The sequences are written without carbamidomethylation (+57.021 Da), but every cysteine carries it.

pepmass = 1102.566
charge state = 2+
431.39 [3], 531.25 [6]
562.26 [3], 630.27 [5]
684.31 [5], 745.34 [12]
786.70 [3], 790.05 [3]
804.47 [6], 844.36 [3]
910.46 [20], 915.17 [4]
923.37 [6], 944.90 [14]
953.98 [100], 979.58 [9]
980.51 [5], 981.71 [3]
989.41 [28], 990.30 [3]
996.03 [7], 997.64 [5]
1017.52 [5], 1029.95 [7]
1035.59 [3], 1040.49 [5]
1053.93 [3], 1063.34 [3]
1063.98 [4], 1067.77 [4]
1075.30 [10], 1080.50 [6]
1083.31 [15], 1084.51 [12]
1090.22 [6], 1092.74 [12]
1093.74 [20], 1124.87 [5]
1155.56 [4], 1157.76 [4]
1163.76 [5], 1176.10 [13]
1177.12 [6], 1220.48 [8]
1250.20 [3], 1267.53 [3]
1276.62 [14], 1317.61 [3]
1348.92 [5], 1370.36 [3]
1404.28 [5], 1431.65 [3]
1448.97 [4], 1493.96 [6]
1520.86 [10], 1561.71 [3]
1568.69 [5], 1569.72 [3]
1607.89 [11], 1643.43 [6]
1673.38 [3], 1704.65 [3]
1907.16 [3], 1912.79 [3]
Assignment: no confident match

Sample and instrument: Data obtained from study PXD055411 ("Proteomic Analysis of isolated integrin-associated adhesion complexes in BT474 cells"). Sample species: Homo sapiens. Sample conditions: strain: BT474; material: isolated integrin-associated adhesion complexes. MS used: LTQ FT. Fragment masses are of low resolution, good to about 0.5 m/z.